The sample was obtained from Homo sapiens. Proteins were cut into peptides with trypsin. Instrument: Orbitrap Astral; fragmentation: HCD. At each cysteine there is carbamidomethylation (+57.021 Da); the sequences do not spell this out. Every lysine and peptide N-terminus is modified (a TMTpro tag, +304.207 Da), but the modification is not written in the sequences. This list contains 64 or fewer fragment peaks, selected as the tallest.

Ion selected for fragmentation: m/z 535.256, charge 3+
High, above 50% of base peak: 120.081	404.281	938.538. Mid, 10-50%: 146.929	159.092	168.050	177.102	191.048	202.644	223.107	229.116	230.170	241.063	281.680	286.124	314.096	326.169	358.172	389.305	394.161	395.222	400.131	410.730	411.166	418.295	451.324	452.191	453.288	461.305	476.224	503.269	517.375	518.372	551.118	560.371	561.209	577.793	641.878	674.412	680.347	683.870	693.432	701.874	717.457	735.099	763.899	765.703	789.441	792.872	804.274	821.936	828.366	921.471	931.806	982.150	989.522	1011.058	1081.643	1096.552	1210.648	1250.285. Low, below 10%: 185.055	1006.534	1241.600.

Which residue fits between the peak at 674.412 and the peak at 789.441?
Here the gap is 115.029, a match for aspartate (D) with its residue mass of 115.027.

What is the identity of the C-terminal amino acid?
Glycine, symbol G.

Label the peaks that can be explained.
223.107 y_2; 411.166 y_4; 404.281 b_1; 461.305 b_2; 560.371 b_3; 674.412 b_4; 789.441 b_5; 120.081 imm(F)

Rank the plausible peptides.
1) VGVNDFCPMGFG, 99%